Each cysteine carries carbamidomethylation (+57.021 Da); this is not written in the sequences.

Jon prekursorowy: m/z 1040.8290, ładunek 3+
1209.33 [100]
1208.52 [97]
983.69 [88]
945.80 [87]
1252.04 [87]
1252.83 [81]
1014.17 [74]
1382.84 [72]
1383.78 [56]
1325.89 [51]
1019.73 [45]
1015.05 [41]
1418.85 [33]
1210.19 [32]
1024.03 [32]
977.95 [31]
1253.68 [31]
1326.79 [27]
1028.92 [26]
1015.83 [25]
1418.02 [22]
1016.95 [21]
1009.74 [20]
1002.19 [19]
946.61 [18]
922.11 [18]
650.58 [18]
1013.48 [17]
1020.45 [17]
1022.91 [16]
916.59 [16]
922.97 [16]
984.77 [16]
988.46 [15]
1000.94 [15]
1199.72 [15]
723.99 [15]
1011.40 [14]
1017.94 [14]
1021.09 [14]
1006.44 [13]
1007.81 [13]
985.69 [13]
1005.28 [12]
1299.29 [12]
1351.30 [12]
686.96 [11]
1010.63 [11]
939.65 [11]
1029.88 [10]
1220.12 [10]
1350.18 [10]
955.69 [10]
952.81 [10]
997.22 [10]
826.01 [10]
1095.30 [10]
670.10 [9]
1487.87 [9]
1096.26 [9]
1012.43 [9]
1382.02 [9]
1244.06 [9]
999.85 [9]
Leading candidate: ATIANM[+15.9949]SPEYGATM[+15.9949]GFFPVDHVTLDYLK, probability 0.90
PTMs: oxidation on M6 and oxidation on M14 | Chemical formula: C141H210N32O44S2 | Calculated monoisotopic mass: 3119.4620 Da | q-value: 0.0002 | Order not fixed by the main ion series: A1-T2, P8-Y10, G11-M14, G15-F16, P18-V19, H21-L27
Marked peaks: 988.46: y8, 650.58: y11^2 +PVD, 723.99: y12^2 +F, 826.01: y14^2 +GF, 1014.17: y18^2, 1208.52: y21^2 +PEY, 1252.04: y22^2 +S, 1325.89: y23^2 +M[+15.9949], 1382.84: y24^2 +N, 1418.02: y25^2 +A, 945.80: y25^3, 983.69: y26^3 +I, 1009.74: b19^2, 1487.87: b27^2

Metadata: Proteins were cut into peptides with trypsin. Which fragmentation method? CID. MS2 resolution: low (0.5 m/z tolerance).